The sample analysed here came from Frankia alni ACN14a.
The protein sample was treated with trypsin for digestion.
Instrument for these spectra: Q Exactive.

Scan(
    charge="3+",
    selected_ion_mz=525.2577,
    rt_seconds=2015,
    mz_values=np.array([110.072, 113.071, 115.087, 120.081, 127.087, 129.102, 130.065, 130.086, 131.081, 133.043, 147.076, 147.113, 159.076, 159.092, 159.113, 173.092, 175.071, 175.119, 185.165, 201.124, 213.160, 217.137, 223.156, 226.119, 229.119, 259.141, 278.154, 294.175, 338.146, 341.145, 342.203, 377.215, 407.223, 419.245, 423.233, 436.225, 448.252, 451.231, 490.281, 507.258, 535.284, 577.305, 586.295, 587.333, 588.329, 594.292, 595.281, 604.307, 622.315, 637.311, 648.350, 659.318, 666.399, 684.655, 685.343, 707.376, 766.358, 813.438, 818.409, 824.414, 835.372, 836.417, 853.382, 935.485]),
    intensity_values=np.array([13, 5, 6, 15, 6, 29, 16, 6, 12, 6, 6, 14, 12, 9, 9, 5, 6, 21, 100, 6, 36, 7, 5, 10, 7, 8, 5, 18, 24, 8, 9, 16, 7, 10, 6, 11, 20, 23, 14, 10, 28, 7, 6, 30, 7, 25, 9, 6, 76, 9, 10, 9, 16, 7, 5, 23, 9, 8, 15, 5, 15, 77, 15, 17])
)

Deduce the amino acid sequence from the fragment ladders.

The precursor m/z of 525.2577 at charge 3+ translates to a neutral mass of 1572.751 Da.

y ions: C-terminus first, starting mass water plus a proton (19.018):
y1 175.119: +156.101 = R
y3 377.215: +202.096 = maybe A + M, or T + T; order not shown
y4 448.252: +71.037 = A
y5 535.284: +87.032 = S
y6 622.315: +87.031 = S
Last y ion to whole peptide (MH+): 951.44 = a gap (residues unknown)

b ladder as read from the N-terminus, with a proton (1.007) as the base:
b 338.146: +337.139 = a gap (residues unknown)
b 451.231: +113.085 = L/I
b 637.311: +186.080 = W
b 766.358: +129.047 = E
b 853.382: +87.024 = S

The complement of y 622.315 lies 99.07 from b 853.382: V

What the steps support is {337.139}LWESVSSA{202.096}R; they leave the rest open. Mass does not tell L from I, so L stands for either.

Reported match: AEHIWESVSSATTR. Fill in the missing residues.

- AEH: calculated 337.139, observed 337.139
- TT: calculated 202.095, observed 202.096
Its calculated mass is 1572.753 Da, and the precursor gives 1572.751.

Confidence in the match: very strong, 99%
Fragment assignments:
110.07 → immonium H
159.09 → immonium W
173.09 → a2
175.12 → y1
226.12 → b4 2+
259.14 → y2-NH3
338.15 → b3
377.22 → y3
423.23 → a4
448.25 → y4
451.23 → b4
535.28 → y5
604.31 → y6-H2O
622.32 → y6
637.31 → b5
766.36 → b6
835.37 → b7-H2O
853.38 → b7